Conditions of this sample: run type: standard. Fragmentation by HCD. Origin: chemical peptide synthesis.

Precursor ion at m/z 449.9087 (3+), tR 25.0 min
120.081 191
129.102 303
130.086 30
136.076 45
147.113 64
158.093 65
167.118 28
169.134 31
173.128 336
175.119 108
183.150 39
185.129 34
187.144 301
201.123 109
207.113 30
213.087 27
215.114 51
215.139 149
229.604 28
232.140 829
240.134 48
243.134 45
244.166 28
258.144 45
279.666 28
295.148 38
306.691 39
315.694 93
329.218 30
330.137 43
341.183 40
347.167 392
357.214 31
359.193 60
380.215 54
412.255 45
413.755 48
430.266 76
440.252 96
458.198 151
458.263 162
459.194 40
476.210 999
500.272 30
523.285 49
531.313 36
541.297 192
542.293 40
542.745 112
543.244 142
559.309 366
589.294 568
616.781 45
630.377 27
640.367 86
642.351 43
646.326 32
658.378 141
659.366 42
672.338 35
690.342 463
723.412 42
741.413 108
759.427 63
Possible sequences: {"SLKETVTLEDGR": "very strong"}
Formula: C56H98N16O22
Precursor error: +0.1 ppm
Bond coverage: 10 of 11
Ion assignments: y1-NH3 158.093, a2 173.128, y1 175.119, int(TL-CO) 187.144, b2 201.123, y2-NH3 215.114, int(TL) 215.139, y4-H2O 2+ 229.604, y2 232.140, int(KE-H2O) 240.134, int(LE) 243.134, int(KE) 258.144, y5 2+ 295.148, b3 329.218, y3-NH3 330.137, int(KET-H2O) 341.183, y3 347.167, int(KET) 359.193, b7 2+ 380.215, a4 430.266, b4-H2O 440.252, y4-H2O 458.198, b4 458.263, y4 476.210, a5 531.313, b5-H2O 541.297, b5 559.309, y5 589.294, b6-H2O 640.367, b6 658.378, y6-H2O 672.338, y6 690.342, b7-H2O 741.413, b7 759.427